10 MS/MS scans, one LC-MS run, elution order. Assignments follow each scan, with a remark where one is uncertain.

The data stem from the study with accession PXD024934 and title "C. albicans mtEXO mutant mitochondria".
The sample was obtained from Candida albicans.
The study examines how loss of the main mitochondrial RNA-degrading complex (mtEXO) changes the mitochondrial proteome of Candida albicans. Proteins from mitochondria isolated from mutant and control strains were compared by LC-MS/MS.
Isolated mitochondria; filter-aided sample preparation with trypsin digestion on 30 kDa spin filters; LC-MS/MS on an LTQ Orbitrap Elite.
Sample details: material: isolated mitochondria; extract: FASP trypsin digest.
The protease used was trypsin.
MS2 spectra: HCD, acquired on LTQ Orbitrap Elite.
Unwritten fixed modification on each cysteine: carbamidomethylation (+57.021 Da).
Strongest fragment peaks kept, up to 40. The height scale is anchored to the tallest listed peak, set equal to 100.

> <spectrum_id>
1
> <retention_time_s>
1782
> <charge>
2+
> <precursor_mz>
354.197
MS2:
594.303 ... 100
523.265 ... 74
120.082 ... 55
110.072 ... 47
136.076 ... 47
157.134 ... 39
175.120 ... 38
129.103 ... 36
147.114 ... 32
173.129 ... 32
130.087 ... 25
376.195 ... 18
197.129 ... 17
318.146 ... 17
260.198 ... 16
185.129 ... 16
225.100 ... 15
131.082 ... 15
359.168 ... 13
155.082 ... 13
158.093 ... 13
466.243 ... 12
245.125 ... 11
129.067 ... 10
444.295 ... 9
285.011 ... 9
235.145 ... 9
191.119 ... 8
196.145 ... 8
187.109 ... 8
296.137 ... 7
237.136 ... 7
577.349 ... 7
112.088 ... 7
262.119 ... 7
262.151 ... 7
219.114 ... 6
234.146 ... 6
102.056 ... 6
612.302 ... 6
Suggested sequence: not identified

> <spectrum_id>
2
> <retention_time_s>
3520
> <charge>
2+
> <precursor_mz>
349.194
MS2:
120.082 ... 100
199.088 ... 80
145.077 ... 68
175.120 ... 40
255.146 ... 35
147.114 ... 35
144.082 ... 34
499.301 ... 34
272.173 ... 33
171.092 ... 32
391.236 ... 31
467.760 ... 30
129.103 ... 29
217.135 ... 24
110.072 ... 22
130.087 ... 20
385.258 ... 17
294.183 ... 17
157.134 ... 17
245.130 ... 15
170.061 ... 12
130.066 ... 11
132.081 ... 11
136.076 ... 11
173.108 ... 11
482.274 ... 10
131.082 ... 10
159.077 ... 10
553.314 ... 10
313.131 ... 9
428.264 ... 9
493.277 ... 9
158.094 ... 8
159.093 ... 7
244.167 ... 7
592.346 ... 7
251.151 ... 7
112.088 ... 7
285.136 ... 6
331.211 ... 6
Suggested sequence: not identified

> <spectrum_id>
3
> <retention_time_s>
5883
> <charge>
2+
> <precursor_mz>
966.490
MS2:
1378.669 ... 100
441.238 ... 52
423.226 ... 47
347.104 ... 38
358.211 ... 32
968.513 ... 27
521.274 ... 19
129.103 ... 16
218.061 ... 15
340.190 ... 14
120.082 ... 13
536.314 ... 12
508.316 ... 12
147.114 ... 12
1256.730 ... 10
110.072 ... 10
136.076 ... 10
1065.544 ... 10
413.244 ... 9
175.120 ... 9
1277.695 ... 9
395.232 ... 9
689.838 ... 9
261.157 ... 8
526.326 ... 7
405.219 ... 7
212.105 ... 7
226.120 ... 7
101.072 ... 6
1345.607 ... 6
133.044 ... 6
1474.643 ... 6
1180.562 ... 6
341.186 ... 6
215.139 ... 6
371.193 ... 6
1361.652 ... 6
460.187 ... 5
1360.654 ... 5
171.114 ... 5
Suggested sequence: no reliable match

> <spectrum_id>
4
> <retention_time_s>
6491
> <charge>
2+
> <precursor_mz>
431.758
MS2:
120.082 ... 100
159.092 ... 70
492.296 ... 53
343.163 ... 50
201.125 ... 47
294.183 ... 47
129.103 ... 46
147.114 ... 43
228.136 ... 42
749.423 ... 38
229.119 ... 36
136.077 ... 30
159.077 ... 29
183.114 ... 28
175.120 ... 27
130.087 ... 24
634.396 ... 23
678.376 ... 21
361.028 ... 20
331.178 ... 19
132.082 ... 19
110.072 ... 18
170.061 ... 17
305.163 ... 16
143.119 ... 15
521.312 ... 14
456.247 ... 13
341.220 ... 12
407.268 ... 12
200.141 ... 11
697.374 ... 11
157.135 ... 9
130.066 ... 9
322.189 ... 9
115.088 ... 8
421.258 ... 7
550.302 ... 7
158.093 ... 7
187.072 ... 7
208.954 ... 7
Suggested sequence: LDLNIFK (very likely, 90%)
Molecular formula: C41H67N9O11
Monoisotopic mass: 861.4960 Da
Peak labels: 120.082 (immonium F), 343.163 (int(DLN)), 201.125 (a2+), 294.183 (y2+), 129.103 (y1-H2O+), 147.114 (y1+), 749.423 (y6+), 229.119 (b2+), 130.087 (y1-NH3+), 634.396 (y5+), 521.312 (y4+), 456.247 (b4+), 341.220 (int(LNI)), 407.268 (y3+)

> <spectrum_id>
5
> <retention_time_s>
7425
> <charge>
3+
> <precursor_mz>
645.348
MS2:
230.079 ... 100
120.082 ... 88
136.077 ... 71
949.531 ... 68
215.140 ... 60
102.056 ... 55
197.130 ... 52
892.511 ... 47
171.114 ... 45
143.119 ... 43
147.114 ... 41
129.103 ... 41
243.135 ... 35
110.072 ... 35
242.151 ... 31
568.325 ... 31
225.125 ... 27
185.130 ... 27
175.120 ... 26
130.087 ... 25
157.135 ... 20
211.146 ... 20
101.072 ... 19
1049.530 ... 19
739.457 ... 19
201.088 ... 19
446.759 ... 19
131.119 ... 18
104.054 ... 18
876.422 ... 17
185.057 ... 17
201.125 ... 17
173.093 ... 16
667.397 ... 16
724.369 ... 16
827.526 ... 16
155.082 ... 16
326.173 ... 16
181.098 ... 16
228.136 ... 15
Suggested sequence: VAAETMNNYLLFGHLIK (likely, 70%)
Peak labels: 120.082 (immonium F), 136.077 (immonium Y), 102.056 (immonium E), 171.114 (b2+), 143.119 (a2+), 147.114 (y1+), 129.103 (y1-H2O+), 110.072 (immonium H), 242.151 (b3+), 130.087 (y1-NH3+), 104.054 (immonium M), 827.526 (y7+)

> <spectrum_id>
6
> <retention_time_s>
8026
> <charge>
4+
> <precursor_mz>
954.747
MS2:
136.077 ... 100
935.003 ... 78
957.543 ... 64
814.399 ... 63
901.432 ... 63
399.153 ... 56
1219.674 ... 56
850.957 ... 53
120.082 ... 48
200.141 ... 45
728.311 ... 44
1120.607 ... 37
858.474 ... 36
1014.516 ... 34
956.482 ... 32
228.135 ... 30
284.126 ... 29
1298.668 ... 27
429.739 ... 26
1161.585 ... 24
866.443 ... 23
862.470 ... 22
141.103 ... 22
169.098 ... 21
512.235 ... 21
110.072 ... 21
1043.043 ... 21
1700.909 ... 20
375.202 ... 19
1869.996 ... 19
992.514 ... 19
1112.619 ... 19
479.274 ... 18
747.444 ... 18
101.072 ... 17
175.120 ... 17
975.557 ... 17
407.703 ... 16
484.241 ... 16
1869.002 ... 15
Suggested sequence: no peptide assigned

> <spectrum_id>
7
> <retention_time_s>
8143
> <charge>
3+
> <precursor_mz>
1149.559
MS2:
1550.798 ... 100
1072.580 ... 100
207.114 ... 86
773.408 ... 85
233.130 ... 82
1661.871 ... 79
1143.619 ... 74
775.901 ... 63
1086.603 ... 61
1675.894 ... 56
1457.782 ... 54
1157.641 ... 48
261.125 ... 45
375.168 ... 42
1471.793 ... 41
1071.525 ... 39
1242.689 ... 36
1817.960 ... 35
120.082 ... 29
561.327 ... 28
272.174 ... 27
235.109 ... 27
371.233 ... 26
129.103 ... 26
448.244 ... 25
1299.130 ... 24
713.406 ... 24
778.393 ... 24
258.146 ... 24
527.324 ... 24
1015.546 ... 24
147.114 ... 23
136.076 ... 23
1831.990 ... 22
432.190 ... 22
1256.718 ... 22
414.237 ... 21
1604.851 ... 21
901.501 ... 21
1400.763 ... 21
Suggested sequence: not identified

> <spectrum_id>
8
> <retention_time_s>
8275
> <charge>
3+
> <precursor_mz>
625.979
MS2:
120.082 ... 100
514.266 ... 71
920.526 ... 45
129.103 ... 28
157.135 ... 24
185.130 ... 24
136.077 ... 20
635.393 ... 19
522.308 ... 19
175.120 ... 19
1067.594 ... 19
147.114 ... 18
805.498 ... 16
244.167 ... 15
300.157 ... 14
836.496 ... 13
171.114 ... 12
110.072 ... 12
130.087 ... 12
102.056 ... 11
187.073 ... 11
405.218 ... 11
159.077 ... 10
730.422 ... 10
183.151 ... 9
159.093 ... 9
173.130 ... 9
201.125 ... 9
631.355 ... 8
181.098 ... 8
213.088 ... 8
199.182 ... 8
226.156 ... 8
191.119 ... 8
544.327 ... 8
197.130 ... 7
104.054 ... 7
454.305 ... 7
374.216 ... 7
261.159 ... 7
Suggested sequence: no reliable match

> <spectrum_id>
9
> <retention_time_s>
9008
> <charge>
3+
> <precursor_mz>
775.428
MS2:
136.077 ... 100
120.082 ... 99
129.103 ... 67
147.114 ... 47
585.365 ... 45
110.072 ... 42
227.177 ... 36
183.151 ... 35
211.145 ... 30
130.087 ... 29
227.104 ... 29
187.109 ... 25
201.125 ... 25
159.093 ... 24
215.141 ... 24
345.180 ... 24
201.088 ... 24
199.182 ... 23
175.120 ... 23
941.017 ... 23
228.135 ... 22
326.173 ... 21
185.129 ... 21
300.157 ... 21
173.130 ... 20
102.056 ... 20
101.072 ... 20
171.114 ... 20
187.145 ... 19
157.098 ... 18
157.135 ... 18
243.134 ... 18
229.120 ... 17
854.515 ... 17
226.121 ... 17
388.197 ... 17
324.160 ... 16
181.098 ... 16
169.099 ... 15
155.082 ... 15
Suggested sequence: none found

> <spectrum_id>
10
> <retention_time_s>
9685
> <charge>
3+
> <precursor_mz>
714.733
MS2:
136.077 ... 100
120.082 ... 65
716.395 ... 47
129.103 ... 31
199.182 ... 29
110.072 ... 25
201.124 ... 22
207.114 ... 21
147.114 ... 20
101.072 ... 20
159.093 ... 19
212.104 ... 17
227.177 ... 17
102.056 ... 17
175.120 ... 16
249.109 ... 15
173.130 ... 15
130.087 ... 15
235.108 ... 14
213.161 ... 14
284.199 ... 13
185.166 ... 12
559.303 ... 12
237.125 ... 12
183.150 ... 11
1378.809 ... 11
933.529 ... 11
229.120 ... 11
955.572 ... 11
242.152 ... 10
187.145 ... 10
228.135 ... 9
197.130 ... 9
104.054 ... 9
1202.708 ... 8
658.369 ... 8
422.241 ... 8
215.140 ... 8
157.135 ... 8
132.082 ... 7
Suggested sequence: unknown